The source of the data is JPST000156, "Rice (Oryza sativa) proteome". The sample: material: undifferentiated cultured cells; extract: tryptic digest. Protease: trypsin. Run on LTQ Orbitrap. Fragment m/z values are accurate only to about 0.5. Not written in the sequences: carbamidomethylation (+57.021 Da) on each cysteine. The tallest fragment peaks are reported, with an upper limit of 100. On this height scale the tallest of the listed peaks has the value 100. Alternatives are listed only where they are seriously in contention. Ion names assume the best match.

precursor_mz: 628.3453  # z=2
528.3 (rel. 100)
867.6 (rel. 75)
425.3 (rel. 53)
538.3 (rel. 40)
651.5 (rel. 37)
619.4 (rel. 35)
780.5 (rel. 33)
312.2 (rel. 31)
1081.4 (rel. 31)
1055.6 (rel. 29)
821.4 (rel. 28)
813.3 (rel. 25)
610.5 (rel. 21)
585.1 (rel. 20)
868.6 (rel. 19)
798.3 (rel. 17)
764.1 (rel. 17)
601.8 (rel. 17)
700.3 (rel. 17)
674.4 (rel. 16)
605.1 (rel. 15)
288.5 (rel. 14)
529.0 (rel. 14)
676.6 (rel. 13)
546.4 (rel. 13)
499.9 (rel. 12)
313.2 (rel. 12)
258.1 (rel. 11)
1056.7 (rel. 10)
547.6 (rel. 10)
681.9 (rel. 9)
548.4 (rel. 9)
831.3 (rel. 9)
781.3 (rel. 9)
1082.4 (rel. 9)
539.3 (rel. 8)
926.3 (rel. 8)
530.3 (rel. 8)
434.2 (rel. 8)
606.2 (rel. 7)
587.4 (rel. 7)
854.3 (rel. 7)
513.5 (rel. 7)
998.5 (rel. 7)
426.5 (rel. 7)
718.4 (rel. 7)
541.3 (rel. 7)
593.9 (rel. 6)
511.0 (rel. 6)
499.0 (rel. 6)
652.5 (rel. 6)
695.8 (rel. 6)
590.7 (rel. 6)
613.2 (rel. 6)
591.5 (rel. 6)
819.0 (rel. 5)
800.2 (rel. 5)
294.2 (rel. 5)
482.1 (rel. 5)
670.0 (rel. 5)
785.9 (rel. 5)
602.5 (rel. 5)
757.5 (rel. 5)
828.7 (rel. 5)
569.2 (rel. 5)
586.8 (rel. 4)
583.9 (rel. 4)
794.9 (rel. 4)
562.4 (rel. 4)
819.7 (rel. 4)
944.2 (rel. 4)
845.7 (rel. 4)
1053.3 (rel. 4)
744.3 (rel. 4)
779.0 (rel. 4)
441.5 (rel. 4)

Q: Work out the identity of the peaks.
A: b3 = 258.1; y2-H2O = 294.2; y2 = 312.2; y3 = 425.3; y3 M+1 = 426.5; y7^2+ = 434.2; y8^2+ = 499.9; y9^2+ = 528.3; y4 = 538.3; y4 M+1 = 539.3; y10^2+ = 585.1; precursor-H2O^2+ = 619.4; y5 = 651.5; y5 M+1 = 652.5; b7-H2O = 700.3; b7 = 718.4; y6 = 780.5; b8 = 831.3; y7 = 867.6; y7 M+1 = 868.6; y8 = 998.5; y9 = 1055.6; y9 M+1 = 1056.7

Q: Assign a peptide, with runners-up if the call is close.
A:
* SLGMSELLIHR, probability 99%

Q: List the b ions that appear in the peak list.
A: b3, b7 and b8.

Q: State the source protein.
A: 5-oxoprolinase (OsJ_04882, A3A1V4), residues 651 to 661; it is shared, with other genes numbering 1.

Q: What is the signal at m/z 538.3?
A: Ion: y4. m/z: 538.3. Corresponds to the last 4 residues (LIHR), charge 1+.

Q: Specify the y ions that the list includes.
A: y2, y3, y4, y5, y6, y7, y8, y9 and y10.